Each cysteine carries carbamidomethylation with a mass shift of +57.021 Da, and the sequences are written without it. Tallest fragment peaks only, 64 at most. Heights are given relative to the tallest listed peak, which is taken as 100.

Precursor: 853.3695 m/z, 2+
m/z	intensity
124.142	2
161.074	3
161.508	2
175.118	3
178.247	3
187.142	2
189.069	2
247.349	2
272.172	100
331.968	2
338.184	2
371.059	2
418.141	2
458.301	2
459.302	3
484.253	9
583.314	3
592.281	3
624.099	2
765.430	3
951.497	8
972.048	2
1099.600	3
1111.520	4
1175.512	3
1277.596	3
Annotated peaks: 175.118 y1 +R, 272.172 y2 +P, 484.253 y4 +PD, 583.314 y5 +V, 1175.512 y10, 189.069 b2 +GM, 418.141 b4 +ND, 1111.520 y10-CH4SO, 161.074 a2
Top candidate: GMNDLCGM(ox)DLVPDPR
Confidence in the match: 99%
Molecular formula: C68H112N20O25S3 | Calculated mass: 1704.7270 Da | Precursor error: -1.5 ppm | Bonds covered: 7 of 14 | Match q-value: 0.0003 | Protein: Cytochrome c oxidase subunit 5A, mitochondrial (LOC113502157, A0A7E5WF97) | Taxon: Trichoplusia ni | Stretches of unproven order: G1-M2, N3-D4, C6-L10, P12-D13

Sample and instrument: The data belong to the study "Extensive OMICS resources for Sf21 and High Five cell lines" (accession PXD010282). Species listed for the study: Spodoptera frugiperda and Trichoplusia ni. Sample details: strain: High Five; material: cells; extract: tryptic peptides, high pH reversed-phase prefractionated; method: MaxQuant Andromeda peak list, HCD FTMS. The peptides come from proteins digested with trypsin. Fragments with a clear isotope pattern were recalculated as singly charged ions.